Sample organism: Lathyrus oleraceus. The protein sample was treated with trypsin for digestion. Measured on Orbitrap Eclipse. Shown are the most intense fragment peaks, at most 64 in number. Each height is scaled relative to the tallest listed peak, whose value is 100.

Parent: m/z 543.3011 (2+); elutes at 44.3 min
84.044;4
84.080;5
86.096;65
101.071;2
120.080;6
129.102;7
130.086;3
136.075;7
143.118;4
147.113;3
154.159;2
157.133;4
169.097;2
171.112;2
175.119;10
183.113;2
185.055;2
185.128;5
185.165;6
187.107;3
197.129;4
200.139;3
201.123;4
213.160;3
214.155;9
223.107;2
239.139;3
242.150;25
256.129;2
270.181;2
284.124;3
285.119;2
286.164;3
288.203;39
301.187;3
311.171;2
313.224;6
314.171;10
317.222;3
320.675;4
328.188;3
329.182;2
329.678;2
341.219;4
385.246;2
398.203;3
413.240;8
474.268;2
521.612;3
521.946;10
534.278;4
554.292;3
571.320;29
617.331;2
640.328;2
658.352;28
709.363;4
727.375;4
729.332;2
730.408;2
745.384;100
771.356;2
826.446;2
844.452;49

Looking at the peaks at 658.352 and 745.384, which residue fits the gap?
The peaks are 87.032 apart, matching serine (S) with residue mass 87.032.

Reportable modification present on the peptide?
Modifications to report: none.

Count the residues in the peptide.
11 residues in total.

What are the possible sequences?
{"AGIVSSPADLR": "confident, 99%"}

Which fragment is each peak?
86.096 = immonium L/I | 101.071 = a(2) | 143.118 = int GI-CO | 169.097 = int PA | 171.112 = int GI | 175.119 = y(1) | 185.165 = int IV-CO | 187.107 = int VS | 213.160 = int IV | 214.155 = a(3) | 242.150 = b(3) | 256.129 = int SPA | 270.181 = int GIV | 284.124 = int PAD | 286.164 = y(5)++ | 288.203 = y(2) | 313.224 = a(4) | 320.675 = y(6)-H2O++ | 329.678 = y(6)++ | 341.219 = b(4) | 474.268 = y(4) | 554.292 = y(5)-NH3 | 571.320 = y(5) | 658.352 = y(6) | 727.375 = y(7)-H2O | 745.384 = y(7) | 826.446 = y(8)-H2O | 844.452 = y(8)

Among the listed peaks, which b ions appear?
b3 and b4.